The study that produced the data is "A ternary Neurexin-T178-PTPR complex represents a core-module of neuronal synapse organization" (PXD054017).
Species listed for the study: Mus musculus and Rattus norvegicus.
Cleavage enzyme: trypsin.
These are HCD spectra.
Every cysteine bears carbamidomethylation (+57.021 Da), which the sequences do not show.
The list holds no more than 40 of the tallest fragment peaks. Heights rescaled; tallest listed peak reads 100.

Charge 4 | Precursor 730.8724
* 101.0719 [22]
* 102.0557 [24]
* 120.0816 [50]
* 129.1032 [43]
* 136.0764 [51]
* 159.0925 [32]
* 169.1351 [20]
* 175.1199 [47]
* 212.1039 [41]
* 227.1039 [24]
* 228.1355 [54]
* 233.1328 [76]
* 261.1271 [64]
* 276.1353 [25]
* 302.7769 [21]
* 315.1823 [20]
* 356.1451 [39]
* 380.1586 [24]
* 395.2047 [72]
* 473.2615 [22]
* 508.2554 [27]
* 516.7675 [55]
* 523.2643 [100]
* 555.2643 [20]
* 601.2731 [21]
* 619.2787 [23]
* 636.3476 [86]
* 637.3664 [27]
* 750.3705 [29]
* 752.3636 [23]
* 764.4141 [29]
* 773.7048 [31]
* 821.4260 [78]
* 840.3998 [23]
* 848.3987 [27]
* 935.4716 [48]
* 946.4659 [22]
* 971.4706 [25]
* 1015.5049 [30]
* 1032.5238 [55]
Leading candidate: M[Oxidation]LSSTTILVQWKEPEEPNGQIQGYR (0.90)
PTMs: oxidation on M1; Formula: C128H202N34O42S; Monoisotopic mass: 2919.4437 Da; Explained intensity: 74%; Backbone bonds with an ion: 10 of 24; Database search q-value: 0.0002; Observed mass: 2919.460 Da; Order not fixed by the main ion series: M1-L2, S3-I7, L8-E16, G23-Y24
Peak annotations: Q immonium = 101.0719 | E immonium = 102.0557 | Y immonium = 136.0764 | W immonium = 159.0925 | y1 = 175.1199 | int(PN) = 212.1039 | int(EP) = 227.1039 | int(VQ) = 228.1355 | a2 = 233.1328 | b2 = 261.1271 | int(WK) = 315.1823 | int(EPE) = 356.1451 | y3 = 395.2047 | y9-NH3 2+ = 508.2554 | y9 2+ = 516.7675 | y4 = 523.2643 | b6-H2O = 619.2787 | y5 = 636.3476 | b7 = 750.3705 | y6 = 764.4141 | y7 = 821.4260 | y8 = 935.4716 | y16-NH3 2+ = 971.4706 | y9-NH3 = 1015.5049 | y9 = 1032.5238